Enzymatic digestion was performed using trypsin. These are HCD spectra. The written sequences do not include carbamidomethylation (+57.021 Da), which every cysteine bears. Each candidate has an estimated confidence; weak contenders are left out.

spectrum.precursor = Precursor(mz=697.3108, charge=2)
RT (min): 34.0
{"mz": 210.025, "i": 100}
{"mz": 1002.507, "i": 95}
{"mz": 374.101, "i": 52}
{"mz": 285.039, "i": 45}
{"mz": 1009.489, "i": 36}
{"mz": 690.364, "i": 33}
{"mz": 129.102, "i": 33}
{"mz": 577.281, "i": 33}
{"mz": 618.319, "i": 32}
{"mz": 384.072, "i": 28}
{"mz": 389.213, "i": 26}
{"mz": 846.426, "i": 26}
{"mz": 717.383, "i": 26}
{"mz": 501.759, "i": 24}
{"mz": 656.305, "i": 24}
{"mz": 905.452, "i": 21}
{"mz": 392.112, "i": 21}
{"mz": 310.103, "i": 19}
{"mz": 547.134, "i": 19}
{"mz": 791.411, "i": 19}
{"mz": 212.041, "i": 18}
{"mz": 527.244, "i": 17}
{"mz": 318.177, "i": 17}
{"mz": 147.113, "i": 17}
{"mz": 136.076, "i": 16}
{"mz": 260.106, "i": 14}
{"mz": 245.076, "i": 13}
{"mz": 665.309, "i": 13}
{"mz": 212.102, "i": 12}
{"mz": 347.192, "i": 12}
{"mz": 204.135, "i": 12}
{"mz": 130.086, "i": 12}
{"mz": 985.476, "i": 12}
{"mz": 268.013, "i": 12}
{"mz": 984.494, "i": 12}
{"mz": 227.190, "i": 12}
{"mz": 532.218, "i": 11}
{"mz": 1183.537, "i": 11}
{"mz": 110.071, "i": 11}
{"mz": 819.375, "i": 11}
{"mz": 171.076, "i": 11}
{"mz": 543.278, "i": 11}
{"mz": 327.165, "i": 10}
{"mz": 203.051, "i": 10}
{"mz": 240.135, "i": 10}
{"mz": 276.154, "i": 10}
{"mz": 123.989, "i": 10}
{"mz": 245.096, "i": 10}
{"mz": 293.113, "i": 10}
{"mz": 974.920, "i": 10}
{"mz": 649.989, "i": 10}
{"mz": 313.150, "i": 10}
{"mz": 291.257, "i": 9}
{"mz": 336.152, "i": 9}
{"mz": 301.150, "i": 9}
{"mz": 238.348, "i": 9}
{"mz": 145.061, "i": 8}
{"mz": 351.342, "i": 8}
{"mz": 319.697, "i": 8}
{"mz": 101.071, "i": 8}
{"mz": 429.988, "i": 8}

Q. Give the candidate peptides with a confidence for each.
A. EDM(+15.99)PNTLTEAEK
Probability: 99%

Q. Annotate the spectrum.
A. y1+ at 147.113; y2+ at 276.154; y3+ at 347.192; y5+ at 577.281; y6+ at 690.364; y7+ at 791.411; y8+ at 905.452; y9+ at 1002.507; y9++ at 501.759; b2+ at 245.076; b3+ at 392.112; y1-H2O+ at 129.102; y1-NH3+ at 130.086; y9-H2O+ at 984.494; y9-NH3+ at 985.476; b3-H2O+ at 374.101; p-CH4SO++ at 665.309; int. PNT at 313.150

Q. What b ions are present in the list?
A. b2 and b3.

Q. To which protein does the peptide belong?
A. Spectrin beta chain, non-erythrocytic 1 (SPTBN1, Q01082), residues 1088 to 1099.

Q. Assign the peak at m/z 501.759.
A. The ion y9++ gives the peak at m/z 501.759; it corresponds to the last 9 residues (PNTLTEAEK), charge 2+.